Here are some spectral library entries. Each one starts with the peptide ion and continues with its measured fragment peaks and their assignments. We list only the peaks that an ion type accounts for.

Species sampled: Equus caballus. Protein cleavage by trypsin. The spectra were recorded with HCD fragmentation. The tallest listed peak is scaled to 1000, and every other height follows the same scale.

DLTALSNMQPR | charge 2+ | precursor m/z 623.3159
(145.097 163) <internal-TA-CO>
(155.081 59) <internal-TA-H2O>
(157.133 51) <internal-AL-CO>
(173.092 155) <internal-TA>
(175.119 202) <y1>
(185.128 41) <internal-AL>
(187.144 106) <internal-LT-CO>
(197.128 47) <internal-LT-H2O>
(201.123 1000) <a2>
(202.082 81) <internal-SN>
(215.138 56) <internal-LT>
(229.118 379) <b2>
(255.145 224) <y2-NH3>
(272.171 384) <y2>
(312.155 510) <b3-H2O>
(330.165 167) <b3>
(383.193 265) <b4-H2O>
(400.229 91) <y3>
(401.199 68) <b4>
(531.269 117) <y4>
(645.312 249) <y5>
(715.312 58) <y6-NH3>
(732.345 984) <y6>
(828.409 58) <y7-NH3>
(845.429 643) <y7>
(916.466 395) <y8>
(1017.513 292) <y9>
Est. probability: 0.99